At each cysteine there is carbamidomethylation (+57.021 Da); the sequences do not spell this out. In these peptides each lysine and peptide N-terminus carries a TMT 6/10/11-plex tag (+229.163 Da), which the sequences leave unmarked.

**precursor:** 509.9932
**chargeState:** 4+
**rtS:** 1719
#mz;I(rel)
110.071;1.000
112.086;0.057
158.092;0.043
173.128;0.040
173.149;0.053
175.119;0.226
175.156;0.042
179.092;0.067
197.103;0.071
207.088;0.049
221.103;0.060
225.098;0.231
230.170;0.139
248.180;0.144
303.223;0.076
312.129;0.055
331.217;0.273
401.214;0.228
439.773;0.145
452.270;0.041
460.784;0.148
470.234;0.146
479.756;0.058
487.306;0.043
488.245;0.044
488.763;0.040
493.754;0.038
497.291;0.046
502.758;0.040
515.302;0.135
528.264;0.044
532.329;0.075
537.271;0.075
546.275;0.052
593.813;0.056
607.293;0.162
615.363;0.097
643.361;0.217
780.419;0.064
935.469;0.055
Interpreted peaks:
175.119 y1
401.214 y3
331.217 b1
515.302 b3
643.361 b4
780.419 b5
502.758 b7(2+)
546.275 b8(2+)
158.092 y1-NH3
470.234 y4-H3PO4
607.293 y5-H3PO4
935.469 y8-H3PO4
497.291 b3-H2O
493.754 b7-H2O(2+)
537.271 b8-H2O(2+)
593.813 b9-H2O(2+)
303.223 a1
487.306 a3
615.363 a4
197.103 internal-HS-CO
207.088 internal-HS-H2O
225.098 internal-HS
312.129 internal-SHS
110.071 imm(H)
112.086 imm(R-NH3)
230.170 whole tag
Assignment: TPSQHSHSIQHS(+79.97)PER
Certainty: 0.95
Competing matches: none in contention
Molecular formula: C79[13C]4H131N27[15N]O30P
Precursor error: +0.4 ppm
Bonds covered: 8 of 14
From protein: Bcl-2-associated transcription factor 1 (BCLAF1, Q9NYF8)
Location: 257-271
Cleavage: one end was not made by the enzyme
Residues the ladder does not order: P2-S3, S6-H7, I9-S12, P13-E14

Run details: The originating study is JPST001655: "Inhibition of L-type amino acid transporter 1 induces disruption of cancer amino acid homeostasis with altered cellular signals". Biological source: Homo sapiens. Digestion of the proteins employed trypsin. Data acquired on Q Exactive.